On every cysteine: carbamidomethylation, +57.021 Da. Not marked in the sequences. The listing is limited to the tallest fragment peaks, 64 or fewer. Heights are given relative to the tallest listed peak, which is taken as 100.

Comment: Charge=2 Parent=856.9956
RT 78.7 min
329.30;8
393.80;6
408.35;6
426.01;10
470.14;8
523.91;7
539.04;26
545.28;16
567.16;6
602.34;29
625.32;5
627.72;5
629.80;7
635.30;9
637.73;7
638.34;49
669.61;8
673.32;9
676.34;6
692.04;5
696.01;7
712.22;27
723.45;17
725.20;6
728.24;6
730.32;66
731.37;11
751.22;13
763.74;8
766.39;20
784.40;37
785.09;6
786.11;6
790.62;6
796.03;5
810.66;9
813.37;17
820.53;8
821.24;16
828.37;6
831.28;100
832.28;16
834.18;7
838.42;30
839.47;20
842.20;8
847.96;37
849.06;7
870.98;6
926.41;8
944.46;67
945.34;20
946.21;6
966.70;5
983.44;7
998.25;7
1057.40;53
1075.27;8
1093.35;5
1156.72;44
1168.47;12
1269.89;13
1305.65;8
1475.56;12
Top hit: SVAGEIVLITGAGHGIGR[Label:13C(6)]
Estimated confidence: very strong, 99%
Mods: a heavy SILAC label on R18; Chemical formula: C68[13C]6H127N23O23; Share of listed intensity explained: 66%; Cleavages seen: 11 of 17; Protein: Estradiol 17-beta-dehydrogenase 11 (Hsd17b11, Q9EQ06); Residues: 33-50; Observed mass: 1711.977 Da; Order not shown by the fragments: S1-E5, G15-I16, G17-R18
Peak identities: 408.35 (y4); 426.01 (b5-H2O); 539.04 (b6-H2O); 545.28 (y5); 602.34 (y6); 635.30 (y13²⁺); 638.34 (b7-H2O); 673.32 (y7); 712.22 (y8-H2O); 730.32 (y8); 731.37 (y8 iso1); 751.22 (b8-H2O); 813.37 (y9-H2O or y17²⁺); 831.28 (y9); 832.28 (y9 iso1); 847.96 (precursor-H2O²⁺); 926.41 (y10-H2O); 944.46 (y10); 945.34 (y10 iso1); 983.44 (b10); 1057.40 (y11); 1156.72 (y12); 1168.47 (b13); 1269.89 (y13); 1305.65 (b14); 1475.56 (b16)

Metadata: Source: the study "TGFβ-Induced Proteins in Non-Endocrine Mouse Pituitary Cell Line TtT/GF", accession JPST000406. Species sampled: Mus musculus. Proteins were digested with trypsin. Spectrometer: LTQ Orbitrap. Fragment masses are of low resolution, good to about 0.5 m/z.